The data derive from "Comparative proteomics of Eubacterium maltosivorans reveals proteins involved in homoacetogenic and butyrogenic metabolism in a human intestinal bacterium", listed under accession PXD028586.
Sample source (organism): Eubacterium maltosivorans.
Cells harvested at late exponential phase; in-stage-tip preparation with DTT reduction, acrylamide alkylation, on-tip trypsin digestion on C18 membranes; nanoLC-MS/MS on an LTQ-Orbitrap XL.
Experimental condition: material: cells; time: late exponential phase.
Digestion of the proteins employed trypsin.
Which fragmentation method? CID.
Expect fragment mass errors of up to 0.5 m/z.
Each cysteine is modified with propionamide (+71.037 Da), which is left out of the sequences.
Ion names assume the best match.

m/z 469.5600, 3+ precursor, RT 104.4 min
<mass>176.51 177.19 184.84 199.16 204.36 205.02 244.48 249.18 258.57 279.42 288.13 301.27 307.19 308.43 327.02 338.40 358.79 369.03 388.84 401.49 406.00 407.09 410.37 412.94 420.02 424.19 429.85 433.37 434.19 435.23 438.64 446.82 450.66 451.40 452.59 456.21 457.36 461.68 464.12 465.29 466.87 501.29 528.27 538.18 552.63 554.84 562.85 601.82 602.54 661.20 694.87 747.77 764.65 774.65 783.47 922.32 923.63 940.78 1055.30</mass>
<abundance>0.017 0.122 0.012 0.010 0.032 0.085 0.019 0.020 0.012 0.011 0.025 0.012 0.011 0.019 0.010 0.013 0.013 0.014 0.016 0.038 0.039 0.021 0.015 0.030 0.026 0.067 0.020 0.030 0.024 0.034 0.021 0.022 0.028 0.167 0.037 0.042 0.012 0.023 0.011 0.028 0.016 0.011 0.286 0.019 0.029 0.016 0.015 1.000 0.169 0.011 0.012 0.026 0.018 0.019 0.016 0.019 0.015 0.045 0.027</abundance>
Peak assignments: y2 = 288.13 | y7++ = 435.23 | y9 = 1055.30 | y9++ = 528.27 | y10++ = 601.82 | y11+++ = 450.66 | b2 = 205.02 | y8-H2O++ = 461.68 | a2 = 177.19
Top candidate: GFFDASELDHLR
P(correct): 0.99
Modifications: none | Chemical formula: C63H91N17O20 | Calculated monoisotopic mass: 1405.6626 Da | Error: -3.2 ppm | Species: Eubacterium maltosivorans | Precursor neutral mass: 1405.658 Da | Order not shown by the fragments: D4-A5, S6-H10, L11-R12